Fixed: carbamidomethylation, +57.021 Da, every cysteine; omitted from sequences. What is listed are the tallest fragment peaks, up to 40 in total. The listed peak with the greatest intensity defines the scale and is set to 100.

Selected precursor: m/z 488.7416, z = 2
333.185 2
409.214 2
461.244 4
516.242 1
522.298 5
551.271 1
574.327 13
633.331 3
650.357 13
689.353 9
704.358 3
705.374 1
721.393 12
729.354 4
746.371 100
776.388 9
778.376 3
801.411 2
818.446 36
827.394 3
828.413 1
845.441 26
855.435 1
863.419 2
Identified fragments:
mz,ion
333.185,y3
461.244,y4
574.327,y5
689.353,y6
746.371,y7
845.441,y8
516.242,b5
729.354,y7-NH3
828.413,y8-NH3
Call: MVGDLQSAR
Conf.: 0.99
Precursor error: -12.4 ppm; Intensity explained: 63%; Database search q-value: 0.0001; Source protein: ATP synthase subunit beta (PDIGIT_LOCUS4140, A0A9W4U8R2); Species: Periconia digitata; Measured neutral mass: 975.469 Da; Residues whose order the peaks leave open: S7-R9

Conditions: The sample under study is from Periconia digitata. Conditions of this sample: strain: Y3 (CNCM I-4278); material: mycelium. Digestion was done with trypsin. The instrument in this experiment was timsTOF Pro.